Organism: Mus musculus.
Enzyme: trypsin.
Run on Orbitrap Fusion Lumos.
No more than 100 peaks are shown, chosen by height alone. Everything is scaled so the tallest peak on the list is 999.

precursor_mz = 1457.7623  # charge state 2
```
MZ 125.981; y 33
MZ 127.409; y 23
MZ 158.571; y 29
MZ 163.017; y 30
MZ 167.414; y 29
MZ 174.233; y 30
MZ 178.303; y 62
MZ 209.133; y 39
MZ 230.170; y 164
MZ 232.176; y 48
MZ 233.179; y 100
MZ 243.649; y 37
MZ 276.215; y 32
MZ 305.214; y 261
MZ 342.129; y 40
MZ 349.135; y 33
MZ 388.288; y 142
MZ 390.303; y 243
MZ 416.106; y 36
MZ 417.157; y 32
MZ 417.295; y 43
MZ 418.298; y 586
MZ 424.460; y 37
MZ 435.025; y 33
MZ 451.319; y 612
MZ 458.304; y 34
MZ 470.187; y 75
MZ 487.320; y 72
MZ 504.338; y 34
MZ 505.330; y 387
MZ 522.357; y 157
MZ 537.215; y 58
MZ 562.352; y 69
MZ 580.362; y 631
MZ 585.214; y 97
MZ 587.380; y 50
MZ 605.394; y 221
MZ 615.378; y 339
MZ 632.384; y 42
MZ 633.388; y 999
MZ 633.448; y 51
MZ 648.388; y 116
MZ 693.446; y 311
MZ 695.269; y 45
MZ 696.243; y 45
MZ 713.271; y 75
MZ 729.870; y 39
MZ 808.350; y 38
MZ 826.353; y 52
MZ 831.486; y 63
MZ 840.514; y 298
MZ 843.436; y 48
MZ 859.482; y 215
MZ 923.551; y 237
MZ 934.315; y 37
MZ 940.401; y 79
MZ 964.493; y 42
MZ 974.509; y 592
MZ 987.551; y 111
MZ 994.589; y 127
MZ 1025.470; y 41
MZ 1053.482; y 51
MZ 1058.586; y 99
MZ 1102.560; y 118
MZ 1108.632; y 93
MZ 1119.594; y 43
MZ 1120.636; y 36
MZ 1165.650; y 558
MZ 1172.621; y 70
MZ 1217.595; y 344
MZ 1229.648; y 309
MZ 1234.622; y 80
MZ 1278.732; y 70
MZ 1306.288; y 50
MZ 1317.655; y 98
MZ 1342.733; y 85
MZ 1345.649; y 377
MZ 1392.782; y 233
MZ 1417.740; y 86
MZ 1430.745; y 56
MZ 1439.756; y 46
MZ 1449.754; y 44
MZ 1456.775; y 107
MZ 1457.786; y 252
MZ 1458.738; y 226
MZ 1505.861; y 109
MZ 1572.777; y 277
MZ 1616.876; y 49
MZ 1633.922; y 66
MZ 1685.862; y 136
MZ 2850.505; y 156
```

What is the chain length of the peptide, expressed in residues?
A total of 20 residues.

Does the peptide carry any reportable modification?
Yes, the following: a TMTpro tag on the N-terminus, oxidation on M16 and a TMTpro tag on K20.

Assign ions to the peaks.
y1 at 451.319 | y2 at 580.362 | y3 at 693.446 | y4 at 840.514 | y5 at 987.551 | y6 at 1058.586 | y7 at 1172.621 | y8 at 1229.648 | y9 at 1342.733 | b1 at 418.298 | b2 at 505.330 | b3 at 633.388 | b5 at 859.482 | b6 at 974.509 | b7 at 1102.560 | b8 at 1217.595 | b9 at 1345.649 | b11 at 1572.777 | b12 at 1685.862 | y2-18 at 562.352 | y5-64 at 923.551 | y6-64 at 994.589 | y7-64 at 1108.632 | y8-64 at 1165.650 | y9-64 at 1278.732 | y10-64 at 1392.782 | y10-17 at 1439.756 | y11-64 at 1505.861 | y12-64 at 1633.922 | b2-18 at 487.320 | b3-18 at 615.378 | a1 at 390.303 | a3 at 605.394 | a5 at 831.486 | a9 at 1317.655 | PED internal at 342.129 | QPED internal at 470.187 | PEDQD internal at 585.214 | PEDQDQ internal at 713.271 | whole tag at 305.214

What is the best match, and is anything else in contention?
[TMTpro]-LSQPEDQDQINIGNAM[Oxidation]FIEK[TMTpro]
ID confidence: very high, 99%
Runners-up: n/a

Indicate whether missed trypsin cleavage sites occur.
Missed cleavages: none.

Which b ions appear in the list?
b1, b2, b3, b5, b6, b7, b8, b9, b11 and b12.

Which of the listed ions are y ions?
y1, y2, y3, y4, y5, y6, y7, y8 and y9.